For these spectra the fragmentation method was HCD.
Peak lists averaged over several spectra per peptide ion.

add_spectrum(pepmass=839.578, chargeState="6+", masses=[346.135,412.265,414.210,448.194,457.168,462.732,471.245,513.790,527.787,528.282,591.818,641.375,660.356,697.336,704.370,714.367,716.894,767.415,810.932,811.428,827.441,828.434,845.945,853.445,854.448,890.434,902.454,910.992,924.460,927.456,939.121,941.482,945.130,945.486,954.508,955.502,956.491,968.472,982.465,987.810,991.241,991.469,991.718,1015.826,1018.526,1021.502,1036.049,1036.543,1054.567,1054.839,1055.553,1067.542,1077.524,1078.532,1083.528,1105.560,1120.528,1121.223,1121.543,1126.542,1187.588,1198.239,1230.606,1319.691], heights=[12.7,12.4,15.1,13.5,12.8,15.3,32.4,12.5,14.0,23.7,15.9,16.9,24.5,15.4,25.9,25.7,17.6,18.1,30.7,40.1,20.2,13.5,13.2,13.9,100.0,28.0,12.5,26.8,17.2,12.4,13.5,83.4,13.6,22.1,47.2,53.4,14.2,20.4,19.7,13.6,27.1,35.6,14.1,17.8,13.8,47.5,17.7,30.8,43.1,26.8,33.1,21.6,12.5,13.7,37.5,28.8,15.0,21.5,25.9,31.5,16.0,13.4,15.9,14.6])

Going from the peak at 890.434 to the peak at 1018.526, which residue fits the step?
Here the gap is 128.092, a match for lysine (K) with its residue mass of 128.095.

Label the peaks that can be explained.
346.135 [int. SGNS], 412.265 [y3], 414.210 [b3], 462.732 [b8-NH3^2], 471.245 [b8^2], 527.787 [b9^2], 591.818 [b10^2], 641.375 [b5], 660.356 [y11^2], 704.370 [y5], 716.894 [y12^2], 767.415 [y13^2], 810.932 [y14^2], 811.428 [y14^2 iso1], 854.448 [y15^2], 890.434 [y7], 910.992 [y16^2], 924.460 [b8-NH3], 941.482 [b8], 954.508 [y17^2], 987.810 [y26^3], 1018.526 [y8], 1021.502 [y27^3], 1054.567 [b9], 1055.553 [b9 iso1], 1083.528 [y29^3], 1105.560 [y9], 1126.542 [y30^3], 1187.588 [y21^2], 1198.239 [y32^3], 1319.691 [y11]

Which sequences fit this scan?
VQWKVDNALQSGNSQESVTEQDSKDSTYSLSSTLTLSKADYEKHK
Certainty: 0.99

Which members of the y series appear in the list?
y3, y5, y7, y8, y9, y11, y12, y13, y14, y15, y16, y17, y21, y26, y27, y29, y30 and y32.

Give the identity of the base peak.
m/z 854.448 corresponds to y15^2, i.e. the last 15 residues (SSTLTLSKADYEKHK), charge 2+.